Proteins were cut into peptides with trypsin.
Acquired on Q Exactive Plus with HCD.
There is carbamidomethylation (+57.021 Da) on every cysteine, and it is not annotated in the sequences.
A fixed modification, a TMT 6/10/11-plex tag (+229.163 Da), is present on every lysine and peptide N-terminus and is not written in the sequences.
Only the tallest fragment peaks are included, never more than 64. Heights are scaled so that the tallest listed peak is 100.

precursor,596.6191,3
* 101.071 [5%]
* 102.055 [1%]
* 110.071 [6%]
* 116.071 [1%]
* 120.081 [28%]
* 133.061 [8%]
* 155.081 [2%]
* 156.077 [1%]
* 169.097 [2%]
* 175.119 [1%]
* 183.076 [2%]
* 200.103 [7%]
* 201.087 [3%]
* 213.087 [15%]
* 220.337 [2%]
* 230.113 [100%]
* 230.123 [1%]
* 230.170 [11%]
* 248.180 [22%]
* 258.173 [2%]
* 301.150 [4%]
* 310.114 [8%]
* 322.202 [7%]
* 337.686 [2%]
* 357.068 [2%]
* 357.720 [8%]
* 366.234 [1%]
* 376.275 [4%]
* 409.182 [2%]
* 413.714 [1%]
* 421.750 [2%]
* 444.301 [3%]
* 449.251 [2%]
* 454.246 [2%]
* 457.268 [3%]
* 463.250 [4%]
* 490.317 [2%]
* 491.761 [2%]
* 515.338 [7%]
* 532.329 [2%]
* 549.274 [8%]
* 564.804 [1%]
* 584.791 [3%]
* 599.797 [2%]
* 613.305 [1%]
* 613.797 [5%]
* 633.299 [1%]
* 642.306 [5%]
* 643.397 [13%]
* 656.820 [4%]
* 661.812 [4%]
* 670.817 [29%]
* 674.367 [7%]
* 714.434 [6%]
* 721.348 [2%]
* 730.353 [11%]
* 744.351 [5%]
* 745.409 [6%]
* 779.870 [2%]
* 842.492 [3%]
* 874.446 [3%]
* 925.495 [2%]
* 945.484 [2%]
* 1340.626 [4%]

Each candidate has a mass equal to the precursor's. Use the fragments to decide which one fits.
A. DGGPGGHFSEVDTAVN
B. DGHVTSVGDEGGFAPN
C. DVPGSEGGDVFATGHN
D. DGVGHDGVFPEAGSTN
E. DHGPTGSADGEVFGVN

B
The b and y ion matches total 2 for A, 14 for B, 1 for C, 1 for D and 2 for E.

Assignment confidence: almost certain, 99%
Peak labels: 133.061: y1, 230.113: y2, 301.150: y3, 413.714: b6++, 925.495: b7, 463.250: b7++, 491.761: b8++, 549.274: b9++, 613.797: b10++, 642.306: b11++, 1340.626: b12, 670.817: b12++, 744.351: b13++, 779.870: b14++, 213.087: y2-NH3, 454.246: b7-H2O++, 633.299: b11-H2O++, 661.812: b12-H2O++, 169.097: internal-AP, 102.055: immonium E, 110.071: immonium H, 120.081: immonium F, 230.170: whole tag